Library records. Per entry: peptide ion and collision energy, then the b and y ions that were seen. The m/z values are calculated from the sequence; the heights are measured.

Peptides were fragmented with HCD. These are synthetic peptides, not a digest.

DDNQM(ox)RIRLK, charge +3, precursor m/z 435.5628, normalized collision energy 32
	mass=147.113;height=10 y(1)
	mass=231.061;height=27 b(2)
	mass=260.197;height=3 y(2)
	mass=343.245;height=11 y(5) 2+
	mass=345.104;height=5 b(3)
	mass=416.298;height=6 y(3)
	mass=416.763;height=23 y(6) 2+
	mass=480.792;height=35 y(7) 2+
	mass=523.246;height=5 b(8) 2+
	mass=529.382;height=6 y(4)
	mass=537.814;height=100 y(8) 2+
	mass=595.327;height=44 y(9) 2+

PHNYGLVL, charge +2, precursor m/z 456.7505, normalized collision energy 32
	mass=132.102;height=66 y(1)
	mass=231.170;height=22 y(2)
	mass=235.119;height=32 b(2)
	mass=285.127;height=7 b(5) 2+
	mass=349.162;height=17 b(3)
	mass=512.225;height=11 b(4)
	mass=569.247;height=50 b(5)
	mass=682.331;height=100 b(6)
	mass=781.399;height=13 b(7)

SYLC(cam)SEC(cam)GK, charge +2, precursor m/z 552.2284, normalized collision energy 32
	mass=147.113;height=10 y(1)
	mass=204.134;height=7 y(2)
	mass=251.103;height=62 b(2)
	mass=364.165;height=25 y(3)
	mass=370.639;height=7 y(6) 2+
	mass=427.181;height=10 y(7) 2+
	mass=493.208;height=9 y(4)
	mass=508.712;height=1 y(8) 2+
	mass=580.240;height=53 y(5)
	mass=740.270;height=100 y(6)
	mass=853.354;height=85 y(7)

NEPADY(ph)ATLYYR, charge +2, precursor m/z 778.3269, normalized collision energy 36
	mass=175.119;height=42 y(1)
	mass=244.093;height=21 b(2)
	mass=338.182;height=32 y(2)
	mass=341.146;height=10 b(3)
	mass=501.246;height=63 y(3)
	mass=572.739;height=1 y(8) 2+
	mass=608.258;height=4 y(9) 2+
	mass=614.330;height=38 y(4)
	mass=656.784;height=70 y(10) 2+
	mass=715.377;height=51 y(5)
	mass=786.414;height=54 y(6)
	mass=1029.444;height=63 y(7)
	mass=1144.471;height=100 y(8)
	mass=1215.508;height=90 y(9)
	mass=1312.561;height=60 y(10)

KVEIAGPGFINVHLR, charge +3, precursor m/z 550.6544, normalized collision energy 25
	mass=175.119;height=12 y(1)
	mass=213.135;height=6 y(3) 2+
	mass=228.171;height=12 b(2)
	mass=288.203;height=12 y(2)
	mass=319.690;height=24 y(5) 2+
	mass=357.213;height=6 b(3)
	mass=376.232;height=35 y(6) 2+
	mass=425.262;height=47 y(3)
	mass=449.767;height=12 y(7) 2+
	mass=450.253;height=24 b(9) 2+
	mass=470.297;height=12 b(4)
	mass=506.795;height=6 b(10) 2+
	mass=524.330;height=29 y(4)
	mass=526.804;height=29 y(9) 2+
	mass=541.334;height=18 b(5)
	mass=555.314;height=47 y(10) 2+
	mass=563.816;height=12 b(11) 2+
	mass=590.833;height=47 y(11) 2+
	mass=598.356;height=24 b(6)
	mass=613.351;height=12 b(12) 2+
	mass=638.373;height=100 y(5)
	mass=647.375;height=24 y(12) 2+
	mass=681.880;height=6 b(13) 2+
	mass=711.896;height=76 y(13) 2+
	mass=738.422;height=6 b(14) 2+
	mass=751.457;height=29 y(6)
	mass=752.430;height=47 b(8)
	mass=761.430;height=53 y(14) 2+
	mass=899.499;height=47 b(9)
	mass=955.547;height=6 y(8)
	mass=1012.583;height=12 b(10)
	mass=1126.625;height=6 b(11)